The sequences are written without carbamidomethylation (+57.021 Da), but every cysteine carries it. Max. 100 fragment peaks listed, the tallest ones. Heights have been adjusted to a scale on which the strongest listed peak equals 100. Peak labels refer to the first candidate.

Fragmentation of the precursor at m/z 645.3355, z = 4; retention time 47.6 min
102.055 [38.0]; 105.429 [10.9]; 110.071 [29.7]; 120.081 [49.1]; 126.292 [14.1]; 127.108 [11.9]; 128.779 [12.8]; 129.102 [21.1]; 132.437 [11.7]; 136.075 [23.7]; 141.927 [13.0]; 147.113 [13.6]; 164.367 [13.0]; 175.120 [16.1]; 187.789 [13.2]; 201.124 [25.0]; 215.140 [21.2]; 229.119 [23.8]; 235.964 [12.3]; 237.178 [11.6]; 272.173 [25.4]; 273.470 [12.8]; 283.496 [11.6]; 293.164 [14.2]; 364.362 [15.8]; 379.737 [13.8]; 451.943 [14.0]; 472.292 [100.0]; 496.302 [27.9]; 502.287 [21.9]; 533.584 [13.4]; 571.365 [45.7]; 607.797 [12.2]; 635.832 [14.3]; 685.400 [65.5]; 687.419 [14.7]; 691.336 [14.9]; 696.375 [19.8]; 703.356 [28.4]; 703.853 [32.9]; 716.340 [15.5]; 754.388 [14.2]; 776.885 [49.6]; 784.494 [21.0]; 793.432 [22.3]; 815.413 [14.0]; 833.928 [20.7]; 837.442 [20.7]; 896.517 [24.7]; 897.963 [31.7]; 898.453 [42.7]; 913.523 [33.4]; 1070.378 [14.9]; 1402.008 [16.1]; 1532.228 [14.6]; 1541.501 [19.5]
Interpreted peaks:
imm(E) 102.055
imm(H) 110.071
imm(F) 120.081
y1 175.120
y2 272.173
b2 293.164
y4 472.292
y5 571.365
y6 685.400
b5-H2O 691.336
b11++ 703.356
b11++ M+1 703.853
b12++ 776.885
b6 837.442
b14++ 897.963
y8 913.523
Assignment: [Acetyl]-LHEWTKPENLDFIEVNVSLPR (strong)
Chemical formula: C118H180N30O35
Calculated monoisotopic mass: 2577.3227 Da
Error: -3.8 ppm
Cleavages seen: 11 of 20
From protein: Leukocyte elastase inhibitor (SERPINB1, P30740)
Observed mass: 2577.313 Da
Order taken from the database: L1-H2, E3-K6, P7-D11, S18-L19

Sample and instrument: Organism: Homo sapiens. Digestion: trypsin. MS2 fragmentation method: HCD.